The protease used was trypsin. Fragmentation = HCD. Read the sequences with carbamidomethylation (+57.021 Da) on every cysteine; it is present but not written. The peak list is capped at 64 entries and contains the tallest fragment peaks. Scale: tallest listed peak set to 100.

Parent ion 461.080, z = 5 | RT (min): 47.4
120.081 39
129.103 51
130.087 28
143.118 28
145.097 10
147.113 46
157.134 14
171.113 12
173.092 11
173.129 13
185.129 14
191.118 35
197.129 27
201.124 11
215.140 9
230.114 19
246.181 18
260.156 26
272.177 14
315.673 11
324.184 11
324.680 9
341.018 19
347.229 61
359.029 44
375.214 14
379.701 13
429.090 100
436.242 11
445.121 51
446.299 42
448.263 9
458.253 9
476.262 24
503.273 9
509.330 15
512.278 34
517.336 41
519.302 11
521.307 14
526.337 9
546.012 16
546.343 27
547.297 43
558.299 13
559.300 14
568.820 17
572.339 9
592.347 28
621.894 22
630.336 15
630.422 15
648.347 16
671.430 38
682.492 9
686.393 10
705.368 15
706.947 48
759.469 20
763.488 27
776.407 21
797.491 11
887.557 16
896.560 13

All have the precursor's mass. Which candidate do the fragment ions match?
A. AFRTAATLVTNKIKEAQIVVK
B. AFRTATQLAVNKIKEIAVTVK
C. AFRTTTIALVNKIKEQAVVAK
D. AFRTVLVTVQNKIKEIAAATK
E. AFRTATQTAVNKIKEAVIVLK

B; AFRTATQLAVNKIKEIAVTVK. b and y ions matched: 6 for A, 19 for B, 3 for C, 3 for D and 9 for E.

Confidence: 99%
Peak labels:
- F immonium, 120.081
- y1-H2O, 129.103
- y1-NH3, 130.087
- internal AV-CO, 143.118
- internal TA-CO, 145.097
- y1, 147.113
- internal LA-CO, 157.134
- internal AV, 171.113
- internal TA, 173.092
- internal VT-CO, 173.129
- internal LA, 185.129
- a2, 191.118
- internal VT, 201.124
- y4-NH3²⁺, 215.140
- internal TQ, 230.114
- y2, 246.181
- b6-H2O²⁺, 315.673
- b6²⁺, 324.680
- y3, 347.229
- b3, 375.214
- b7-H2O²⁺, 379.701
- b8-H2O²⁺, 436.242
- y4, 446.299
- b4-H2O, 458.253
- b4, 476.262
- y14³⁺, 509.330
- y5, 517.336
- a5, 519.302
- b5, 547.297
- y11²⁺, 621.894
- b6-H2O, 630.336
- y6, 630.422
- b6, 648.347
- y12²⁺, 671.430
- y13²⁺, 706.947
- y7, 759.469
- y14²⁺, 763.488
- b7, 776.407
- y8, 887.557